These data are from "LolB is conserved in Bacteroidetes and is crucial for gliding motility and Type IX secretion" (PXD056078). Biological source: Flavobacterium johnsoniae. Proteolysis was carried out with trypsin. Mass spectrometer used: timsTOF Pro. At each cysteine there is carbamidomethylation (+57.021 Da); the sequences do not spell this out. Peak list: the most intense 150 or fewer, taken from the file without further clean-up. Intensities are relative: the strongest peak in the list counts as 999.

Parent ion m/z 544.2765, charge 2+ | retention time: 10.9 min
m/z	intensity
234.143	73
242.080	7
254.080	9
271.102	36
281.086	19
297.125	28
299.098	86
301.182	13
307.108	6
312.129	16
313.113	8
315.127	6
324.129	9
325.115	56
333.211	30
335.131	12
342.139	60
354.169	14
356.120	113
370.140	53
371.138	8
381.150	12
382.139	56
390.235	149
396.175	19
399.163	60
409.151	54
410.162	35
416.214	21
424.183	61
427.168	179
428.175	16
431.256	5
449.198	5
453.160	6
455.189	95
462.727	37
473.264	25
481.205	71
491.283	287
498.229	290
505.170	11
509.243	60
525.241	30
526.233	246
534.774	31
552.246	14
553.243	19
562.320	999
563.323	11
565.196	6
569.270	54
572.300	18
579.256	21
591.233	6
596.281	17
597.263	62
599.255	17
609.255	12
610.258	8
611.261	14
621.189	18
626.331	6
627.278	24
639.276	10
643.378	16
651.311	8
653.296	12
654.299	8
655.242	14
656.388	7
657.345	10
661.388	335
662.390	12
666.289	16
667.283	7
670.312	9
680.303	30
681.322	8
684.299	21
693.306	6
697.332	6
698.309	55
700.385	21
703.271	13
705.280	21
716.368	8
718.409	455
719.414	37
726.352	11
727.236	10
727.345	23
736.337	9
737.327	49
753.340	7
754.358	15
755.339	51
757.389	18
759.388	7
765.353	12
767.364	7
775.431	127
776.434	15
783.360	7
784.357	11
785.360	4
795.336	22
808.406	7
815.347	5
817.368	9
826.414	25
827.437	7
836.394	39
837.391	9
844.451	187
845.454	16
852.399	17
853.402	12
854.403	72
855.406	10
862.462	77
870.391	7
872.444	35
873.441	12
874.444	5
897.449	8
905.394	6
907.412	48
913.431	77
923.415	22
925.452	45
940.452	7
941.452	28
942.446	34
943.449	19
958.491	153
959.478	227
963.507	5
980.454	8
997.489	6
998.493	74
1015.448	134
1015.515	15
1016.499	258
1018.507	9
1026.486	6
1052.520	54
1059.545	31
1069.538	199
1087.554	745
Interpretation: AGN(-nh3)SGGVATGVSK
How sure: fair
Neutral mass: 1086.538 Da
Identified fragments:
234.143 → y2
299.098 → internal GN(-nh3)SG
313.113 → b4
333.211 → y3
342.139 → a5
370.140 → b5
390.235 → y4
409.151 → b6-H2O
491.283 → y5
562.320 → y6
563.323 → y6 isotope
569.270 → a8
579.256 → b8-H2O
597.263 → b8
643.378 → y7-H2O
661.388 → y7
662.390 → y7 isotope
670.312 → a9
680.303 → b9-H2O
698.309 → b9
718.409 → y8
719.414 → y8 isotope
737.327 → b10-H2O
755.339 → b10
775.431 → y9
776.434 → y9 isotope
836.394 → b11-H2O
837.391 → b11-H2O isotope
844.451 → y10-H2O
845.454 → y10-H2O isotope
854.403 → b11
855.406 → b11 isotope
862.462 → y10
923.415 → b12-H2O
942.446 → y11-NH3
943.449 → y11-NH3 isotope
959.478 → y11
998.493 → y12-H2O
1016.499 → y12